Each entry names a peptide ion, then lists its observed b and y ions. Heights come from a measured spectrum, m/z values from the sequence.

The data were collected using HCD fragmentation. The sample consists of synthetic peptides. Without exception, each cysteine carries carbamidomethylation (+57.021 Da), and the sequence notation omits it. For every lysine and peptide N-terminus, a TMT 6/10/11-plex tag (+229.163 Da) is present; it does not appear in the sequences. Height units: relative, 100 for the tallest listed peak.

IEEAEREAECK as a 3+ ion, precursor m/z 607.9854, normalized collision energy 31
268.6568; 6% <y2++>
343.2543; 22% <b1+>
376.2757; 25% <y1+>
472.2969; 22% <b2+>
479.2638; 42% <b6++>
511.2685; 58% <y6++>
536.3064; 56% <y2+>
543.7851; 15% <b7++>
601.3395; 46% <b3+>
611.3084; 100% <y8++>
643.8250; 44% <b9++>
665.3490; 31% <y3+>
672.3766; 19% <b4+>
675.8297; 50% <y9++>
723.8403; 5% <b10++>
736.3861; 32% <y4+>
740.3510; 60% <y10++>
801.4192; 45% <b5+>
865.4287; 18% <y5+>

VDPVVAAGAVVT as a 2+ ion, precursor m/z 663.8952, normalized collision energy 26
219.1339; 20% <y2+>
444.2656; 10% <b2+>
640.3867; 20% <b4+>
739.4551; 45% <b5+>
810.4922; 35% <b6+>
881.5294; 20% <b7+>
938.5508; 25% <b8+>
1009.5880; 100% <b9+>
1108.6564; 55% <b10+>

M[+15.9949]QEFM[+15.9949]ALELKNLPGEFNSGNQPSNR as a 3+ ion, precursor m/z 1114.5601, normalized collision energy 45
175.1190; 44% <y1+>
289.1619; 11% <y2+>
376.1939; 6% <y3+>
377.2056; 15% <b1+>
430.2045; 1% <y8++>
473.2467; 79% <y4+>
505.2642; 8% <b2+>
601.3052; 15% <y5+>
634.3068; 14% <b3+>
715.3482; 12% <y6+>
772.3696; 29% <y7+>
781.3752; 8% <b4+>
859.4017; 25% <y8+>
928.4106; 2% <b5+>
973.4446; 17% <y9+>
994.5110; 3% <y16++>
999.4477; 2% <b6+>
1051.0530; 4% <y17++>
1120.5131; 35% <y10+>
1207.6349; 3% <y20++>
1249.5557; 7% <y11+>
1306.5770; 15% <y12+>
1403.6299; 100% <y13+>
1516.7139; 13% <y14+>
1630.7568; 14% <y15+>

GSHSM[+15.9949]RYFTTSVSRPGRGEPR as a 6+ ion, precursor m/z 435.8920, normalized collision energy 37
175.1190; 50% <y1+>
256.1450; 15% <b3++>
272.1717; 100% <y2+>
287.1917; 27% <b1+>
299.6609; 7% <b4++>
301.1552; 1% <b6+++>
308.8423; 1% <y8+++>
336.1828; 2% <y6++>
370.8757; 3% <y10+++>
374.2237; 40% <b2+>
384.7092; 17% <y7++>
399.8864; 9% <y11+++>
401.2143; 1% <y3+>
433.5690; 14% <y12+++>
451.2292; 2% <b6++>
458.2358; 7% <y4+>
462.7597; 2% <y8++>
467.2515; 10% <y13+++>
506.2758; 4% <y9++>
511.2826; 5% <b3+>
516.2744; 5% <y14+++>
555.8100; 2% <y10++>
570.6288; 3% <y15+++>
598.3146; 3% <b4+>
599.3260; 6% <y11++>
649.8499; 3% <y12++>
666.3336; 3% <b16+++>
700.3737; 2% <y13++>
768.4111; 2% <y7+>

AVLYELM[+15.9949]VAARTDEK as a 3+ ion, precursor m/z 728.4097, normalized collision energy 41
301.2073; 100% <b1+>
376.2757; 63% <y1+>
400.2757; 95% <b2+>
439.2507; 3% <y5++>
474.7692; 6% <y6++>
505.3183; 70% <y2+>
510.2878; 8% <y7++>
513.3598; 86% <b3+>
559.8220; 10% <y8++>
620.3453; 27% <y3+>
676.4232; 49% <b4+>
689.8817; 3% <y10++>
721.3929; 36% <y4+>
805.4657; 86% <b5+>
918.5498; 27% <b6+>
948.5312; 5% <y6+>
1019.5683; 5% <y7+>
1065.5852; 3% <b7+>
1118.6367; 3% <y8+>

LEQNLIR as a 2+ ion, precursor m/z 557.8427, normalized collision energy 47
175.1190; 100% <y1+>
288.2030; 17% <y2+>
343.2543; 51% <b1+>
401.2871; 7% <y3+>
472.2969; 60% <b2+>
515.3300; 6% <y4+>
600.3555; 70% <b3+>
643.3886; 21% <y5+>
714.3984; 90% <b4+>
772.4312; 16% <y6+>
827.4824; 8% <b5+>

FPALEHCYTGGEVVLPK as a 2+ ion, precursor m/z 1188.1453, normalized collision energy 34
376.2757; 40% <y1+>
377.2386; 15% <b1+>
473.3285; 100% <y2+>
545.3285; 5% <b3+>
586.4125; 17% <y3+>
658.4125; 10% <b4+>
685.4810; 7% <y4+>
787.4551; 19% <b5+>
794.9214; 5% <y12++>
796.3743; 19% <b12++>
845.9084; 19% <b13++>
895.4427; 13% <b14++>
924.5141; 12% <b6+>
1000.0297; 30% <y16++>
1027.6349; 7% <y8+>
1084.5447; 6% <b7+>
1128.6826; 6% <y9+>
1291.7460; 5% <y10+>
1348.6558; 3% <b9+>
1451.7766; 6% <y11+>